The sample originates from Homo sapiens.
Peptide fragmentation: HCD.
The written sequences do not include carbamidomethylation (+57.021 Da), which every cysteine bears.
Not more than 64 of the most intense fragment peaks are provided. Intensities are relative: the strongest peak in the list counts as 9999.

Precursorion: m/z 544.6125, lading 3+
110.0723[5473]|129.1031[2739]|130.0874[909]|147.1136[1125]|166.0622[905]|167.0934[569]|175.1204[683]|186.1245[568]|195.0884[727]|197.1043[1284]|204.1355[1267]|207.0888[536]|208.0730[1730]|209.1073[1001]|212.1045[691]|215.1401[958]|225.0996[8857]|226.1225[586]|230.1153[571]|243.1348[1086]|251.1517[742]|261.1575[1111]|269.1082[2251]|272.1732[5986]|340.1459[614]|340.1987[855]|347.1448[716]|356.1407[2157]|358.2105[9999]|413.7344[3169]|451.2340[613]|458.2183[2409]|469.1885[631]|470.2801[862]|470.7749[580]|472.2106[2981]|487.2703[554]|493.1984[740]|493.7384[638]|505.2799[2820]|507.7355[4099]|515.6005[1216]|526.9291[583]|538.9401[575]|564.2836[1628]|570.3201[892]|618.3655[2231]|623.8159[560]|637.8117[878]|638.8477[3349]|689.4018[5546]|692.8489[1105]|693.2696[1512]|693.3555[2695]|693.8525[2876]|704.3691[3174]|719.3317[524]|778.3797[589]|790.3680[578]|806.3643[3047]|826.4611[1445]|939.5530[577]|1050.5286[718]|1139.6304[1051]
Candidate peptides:
1) SHMHAELHALFPGGK: very strong
Calculated mass: 1630.8038 Da
Mass error: +7.2 ppm
Bond coverage: 13 of 14
Protein match: E3 ubiquitin-protein ligase CBL-C (CBLC, Q9ULV8)
Organism: Homo sapiens
Neutral mass: 1630.816 Da
Order not shown by the fragments: A5-E6
Labelled peaks: imm. H = 110.0723; y1-H2O = 129.1031; y1-NH3 = 130.0874; y1 = 147.1136; y2-H2O = 186.1245; a2 = 197.1043; y2 = 204.1355; b2-H2O = 207.0888; int. PGG = 212.1045; int. EL-CO = 215.1401; b2 = 225.0996; int. EL = 243.1348; int. LH = 251.1517; y3 = 261.1575; int. HM = 269.1082; int. MHA = 340.1459; y4-H2O = 340.1987; b6(2+) = 347.1448; b3 = 356.1407; y4 = 358.2105; y8(2+) = 413.7344; int. HAEL = 451.2340; int. MHAE = 469.1885; y9(2+) = 470.2801; b4 = 493.1984; y5 = 505.2799; b9(2+) = 507.7355; y14(3+) = 515.6005; parent-NH3(3+) = 538.9401; b10(2+) = 564.2836; y11(2+) = 570.3201; y6 = 618.3655; b11(2+) = 637.8117; y12(2+) = 638.8477; y7 = 689.4018; y13(2+) = 704.3691; b7 = 806.3643; y8 = 826.4611; y9 = 939.5530; y11 = 1139.6304